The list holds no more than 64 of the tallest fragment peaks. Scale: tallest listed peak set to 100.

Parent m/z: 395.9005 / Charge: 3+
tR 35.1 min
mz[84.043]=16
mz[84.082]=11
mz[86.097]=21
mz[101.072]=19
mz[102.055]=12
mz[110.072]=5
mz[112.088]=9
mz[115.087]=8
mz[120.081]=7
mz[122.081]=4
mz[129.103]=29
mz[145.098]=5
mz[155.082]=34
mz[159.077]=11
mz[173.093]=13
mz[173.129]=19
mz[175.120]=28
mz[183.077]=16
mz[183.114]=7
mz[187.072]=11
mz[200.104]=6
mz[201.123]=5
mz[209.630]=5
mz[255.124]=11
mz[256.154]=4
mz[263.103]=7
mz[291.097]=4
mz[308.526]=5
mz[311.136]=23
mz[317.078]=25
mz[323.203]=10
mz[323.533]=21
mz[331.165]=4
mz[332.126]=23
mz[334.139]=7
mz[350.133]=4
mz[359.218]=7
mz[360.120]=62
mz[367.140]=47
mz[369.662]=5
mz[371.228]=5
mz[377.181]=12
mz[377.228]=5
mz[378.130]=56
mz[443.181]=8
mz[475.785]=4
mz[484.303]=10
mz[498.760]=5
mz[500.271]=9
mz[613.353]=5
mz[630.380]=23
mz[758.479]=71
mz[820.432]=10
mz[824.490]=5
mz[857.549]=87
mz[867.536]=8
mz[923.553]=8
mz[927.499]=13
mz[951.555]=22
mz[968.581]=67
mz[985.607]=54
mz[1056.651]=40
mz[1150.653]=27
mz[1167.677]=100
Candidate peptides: {"EAQVKIWRR": "99%"}
Formula: C53H88N18O13 | Calculated mass: 1184.6778 Da | Precursor mass error: +1.6 ppm | Intensity explained: 42% | Bond coverage: 6 of 8 | Observed mass: 1184.680 Da | Stretches of unproven order: I6-R8
Marked peaks:
- 84.082: imm(K-17)
- 86.097: imm(L/I)
- 101.072: imm(Q)
- 102.055: a1
- 112.088: imm(R-17)
- 173.093: a2
- 175.120: y1
- 183.077: b2-18
- 311.136: b3-18
- 371.228: y5-17^2
- 500.271: y3-17
- 613.353: y4-17
- 630.380: y4
- 758.479: y5
- 857.549: y6
- 968.581: y7-17
- 985.607: y7
- 1056.651: y8

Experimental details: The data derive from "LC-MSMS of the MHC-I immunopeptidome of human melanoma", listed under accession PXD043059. The sample comes from Homo sapiens. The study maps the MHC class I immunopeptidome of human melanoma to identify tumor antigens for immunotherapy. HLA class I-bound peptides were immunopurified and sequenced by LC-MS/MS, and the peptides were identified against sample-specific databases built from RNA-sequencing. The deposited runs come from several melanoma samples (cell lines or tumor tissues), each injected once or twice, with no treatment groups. The peptides under study were measured in the absence of a protease digestion step. The mass spectrometer was orbitrap.